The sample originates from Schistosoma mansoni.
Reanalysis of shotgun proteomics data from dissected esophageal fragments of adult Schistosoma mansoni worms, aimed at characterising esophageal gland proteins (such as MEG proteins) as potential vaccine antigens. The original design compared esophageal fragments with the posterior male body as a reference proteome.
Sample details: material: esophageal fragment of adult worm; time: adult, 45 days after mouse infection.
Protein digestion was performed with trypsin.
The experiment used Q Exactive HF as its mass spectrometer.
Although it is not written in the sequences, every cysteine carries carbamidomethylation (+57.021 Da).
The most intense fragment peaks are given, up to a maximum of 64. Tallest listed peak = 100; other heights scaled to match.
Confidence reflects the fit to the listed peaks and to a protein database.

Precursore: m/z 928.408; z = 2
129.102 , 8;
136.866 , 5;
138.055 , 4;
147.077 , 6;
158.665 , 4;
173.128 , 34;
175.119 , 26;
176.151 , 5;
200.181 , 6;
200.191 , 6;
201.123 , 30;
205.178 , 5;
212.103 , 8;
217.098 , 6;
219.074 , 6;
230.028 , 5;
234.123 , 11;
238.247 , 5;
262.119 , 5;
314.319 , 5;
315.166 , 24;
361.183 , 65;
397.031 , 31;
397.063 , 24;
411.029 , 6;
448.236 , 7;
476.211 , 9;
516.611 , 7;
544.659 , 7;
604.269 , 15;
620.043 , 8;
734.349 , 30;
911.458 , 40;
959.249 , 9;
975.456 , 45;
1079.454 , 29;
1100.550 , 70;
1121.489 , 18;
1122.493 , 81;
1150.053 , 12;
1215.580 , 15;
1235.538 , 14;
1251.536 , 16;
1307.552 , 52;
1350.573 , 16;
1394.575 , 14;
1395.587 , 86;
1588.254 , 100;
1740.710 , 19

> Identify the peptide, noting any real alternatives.
SLNFSGEGSEMIQDGER
Posterior probability: 99%
Lower-ranked matches: none

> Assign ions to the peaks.
a2 (173.128); y1 (175.119); b2 (201.123); b3 (315.166); y3 (361.183); y4 (476.211); y5 (604.269); y10 (1121.489); y12 (1307.552); y13 (1394.575)

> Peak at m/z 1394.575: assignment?
The ion observed at m/z 1394.575 is y13. It represents the last 13 residues (SGEGSEMIQDGER), charge 1+.